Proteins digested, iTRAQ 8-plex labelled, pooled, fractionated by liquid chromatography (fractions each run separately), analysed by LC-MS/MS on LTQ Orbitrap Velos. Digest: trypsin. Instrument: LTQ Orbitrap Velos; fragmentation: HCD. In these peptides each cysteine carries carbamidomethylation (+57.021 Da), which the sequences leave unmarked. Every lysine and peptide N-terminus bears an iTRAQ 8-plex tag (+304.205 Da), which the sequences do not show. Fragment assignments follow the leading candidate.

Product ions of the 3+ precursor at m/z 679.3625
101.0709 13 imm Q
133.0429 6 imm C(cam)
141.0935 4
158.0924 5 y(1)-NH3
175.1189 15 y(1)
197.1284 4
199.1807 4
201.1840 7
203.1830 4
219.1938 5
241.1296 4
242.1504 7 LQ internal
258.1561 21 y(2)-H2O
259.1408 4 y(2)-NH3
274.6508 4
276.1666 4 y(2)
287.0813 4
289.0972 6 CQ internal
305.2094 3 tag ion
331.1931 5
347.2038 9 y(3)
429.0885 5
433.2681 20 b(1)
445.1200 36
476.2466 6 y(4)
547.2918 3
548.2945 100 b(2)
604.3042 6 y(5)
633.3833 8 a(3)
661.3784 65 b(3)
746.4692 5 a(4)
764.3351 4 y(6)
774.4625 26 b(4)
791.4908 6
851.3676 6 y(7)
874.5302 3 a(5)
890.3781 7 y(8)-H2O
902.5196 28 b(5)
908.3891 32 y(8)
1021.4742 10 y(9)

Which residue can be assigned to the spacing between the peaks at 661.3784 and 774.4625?
The gap is 113.0841, which matches leucine or isoleucine (L/I), residue mass 113.0841.

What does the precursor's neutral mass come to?
2035.066 Da, which is the difference m/z − 1.00728 multiplied by 3.

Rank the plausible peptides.
QDLLQLLGSCQEATR - 0.99

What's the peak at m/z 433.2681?
You are looking at b(1) at m/z 433.2681, which corresponds to the first residue (Q), charge 1+.

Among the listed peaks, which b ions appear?
b1, b2, b3, b4 and b5.

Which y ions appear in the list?
y1, y2, y3, y4, y5, y6, y7, y8 and y9.

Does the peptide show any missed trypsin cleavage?
Missed cleavages: none.